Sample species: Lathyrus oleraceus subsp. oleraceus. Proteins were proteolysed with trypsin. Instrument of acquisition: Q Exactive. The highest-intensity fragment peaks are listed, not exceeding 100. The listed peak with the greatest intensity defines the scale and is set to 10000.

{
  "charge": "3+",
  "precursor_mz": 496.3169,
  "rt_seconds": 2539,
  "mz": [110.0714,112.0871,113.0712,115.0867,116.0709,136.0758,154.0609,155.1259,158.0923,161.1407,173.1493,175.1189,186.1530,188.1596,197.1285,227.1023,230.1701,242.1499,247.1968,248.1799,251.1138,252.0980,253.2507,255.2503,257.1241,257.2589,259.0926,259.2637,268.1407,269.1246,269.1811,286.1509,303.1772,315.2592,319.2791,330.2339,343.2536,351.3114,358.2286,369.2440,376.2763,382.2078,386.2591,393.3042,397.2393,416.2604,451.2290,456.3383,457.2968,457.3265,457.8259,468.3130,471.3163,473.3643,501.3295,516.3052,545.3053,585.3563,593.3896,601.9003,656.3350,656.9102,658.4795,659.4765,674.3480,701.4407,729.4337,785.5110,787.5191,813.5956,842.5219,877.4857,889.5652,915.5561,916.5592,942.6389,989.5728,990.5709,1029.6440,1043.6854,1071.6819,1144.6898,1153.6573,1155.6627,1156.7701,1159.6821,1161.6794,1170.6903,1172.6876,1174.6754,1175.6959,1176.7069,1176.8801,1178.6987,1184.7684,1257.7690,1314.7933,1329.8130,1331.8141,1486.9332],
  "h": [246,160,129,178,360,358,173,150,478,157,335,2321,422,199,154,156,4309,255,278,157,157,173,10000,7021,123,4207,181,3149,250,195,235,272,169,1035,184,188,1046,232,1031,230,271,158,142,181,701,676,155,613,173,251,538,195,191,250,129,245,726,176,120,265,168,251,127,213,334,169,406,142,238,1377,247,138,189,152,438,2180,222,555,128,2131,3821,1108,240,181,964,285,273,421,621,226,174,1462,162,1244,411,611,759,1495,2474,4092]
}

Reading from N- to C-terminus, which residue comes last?
R = arginine.

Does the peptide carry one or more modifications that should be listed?
Yes, modified as follows: a TMT 6/10/11-plex tag on the N-terminus and a TMT 6/10/11-plex tag on K3.

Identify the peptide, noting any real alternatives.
{"(+229.16)-ILK(+229.16)EELQR": "99%"}

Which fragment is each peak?
y1 +R	175.1189
y2 +Q	303.1772
y3 +L	416.2604
y4 +E	545.3053
y5 +E	674.3480
y6++ +K(+229.16)	516.3052
y7 +L	1144.6898
b1 +(+229.16)-I	343.2536
b2 +L	456.3383
b3 +K(+229.16)	813.5956
b4 +E	942.6389
b5 +E	1071.6819
b6 +L	1184.7684
b7++ +Q	656.9102
y1-NH3	158.0923
y2-NH3	286.1509
y5-H2O	656.3350
a1	315.2592
a5	1043.6854
a6	1156.7701
precursor	1486.9332
LK(+229.16)EE internal	729.4337
Imm-R-NH3	112.0871
cleaved tag	230.1701

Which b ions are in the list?
b1, b2, b3, b4, b5, b6 and b7.

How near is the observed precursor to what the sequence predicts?
We calculate m/z 496.3168, so the error is +0.3 ppm.

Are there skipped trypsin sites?
Uncut after K3; total 1.